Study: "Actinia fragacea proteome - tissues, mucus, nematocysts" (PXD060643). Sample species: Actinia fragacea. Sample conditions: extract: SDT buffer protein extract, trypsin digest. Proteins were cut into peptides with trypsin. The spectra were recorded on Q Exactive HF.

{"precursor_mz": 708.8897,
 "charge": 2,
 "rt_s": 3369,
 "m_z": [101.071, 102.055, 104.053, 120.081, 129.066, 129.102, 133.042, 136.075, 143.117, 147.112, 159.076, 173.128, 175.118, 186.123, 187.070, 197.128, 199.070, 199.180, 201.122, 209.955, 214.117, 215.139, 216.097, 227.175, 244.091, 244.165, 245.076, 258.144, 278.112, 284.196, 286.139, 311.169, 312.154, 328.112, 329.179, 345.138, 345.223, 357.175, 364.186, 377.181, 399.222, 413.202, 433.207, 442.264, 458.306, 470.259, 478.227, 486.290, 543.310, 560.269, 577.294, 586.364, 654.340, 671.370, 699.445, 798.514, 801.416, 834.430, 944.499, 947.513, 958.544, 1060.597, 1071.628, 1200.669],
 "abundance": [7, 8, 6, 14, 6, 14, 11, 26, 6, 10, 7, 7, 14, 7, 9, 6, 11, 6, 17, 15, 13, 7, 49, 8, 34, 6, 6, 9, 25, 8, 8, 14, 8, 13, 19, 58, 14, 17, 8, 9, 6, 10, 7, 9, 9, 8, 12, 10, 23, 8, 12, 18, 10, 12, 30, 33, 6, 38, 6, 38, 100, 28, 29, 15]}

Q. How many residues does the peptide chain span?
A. Residue count: 13.

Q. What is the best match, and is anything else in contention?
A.
* ADGLLLYQGPLEK | firm

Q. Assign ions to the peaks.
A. 147.11 (y1) | 486.29 (y4) | 543.31 (y5) | 671.37 (y6) | 834.43 (y7) | 947.51 (y8) | 1060.60 (y9) | 187.07 (b2) | 244.09 (b3) | 357.18 (b4) | 470.26 (b5) | 129.10 (y1-H2O) | 258.14 (y2-H2O) | 654.34 (y6-NH3) | 159.08 (a2) | 216.10 (a3) | 329.18 (a4) | 442.26 (a5) | 284.20 (int(GLL)) | 286.14 (int(DGL)) | 399.22 (int(DGLL)) | 101.07 (imm Q) | 102.06 (imm E) | 136.08 (imm Y)

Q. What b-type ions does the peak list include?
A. b2, b3, b4 and b5.

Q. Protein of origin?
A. Protocadherin-like protein (LOC116305383, A0A6P8IZC5, Actinia tenebrosa), residues 3635 to 3647.

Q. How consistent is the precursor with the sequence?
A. Theory gives m/z 708.8903; the error is then -0.8 ppm.

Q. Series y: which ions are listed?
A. y1, y4, y5, y6, y7, y8 and y9.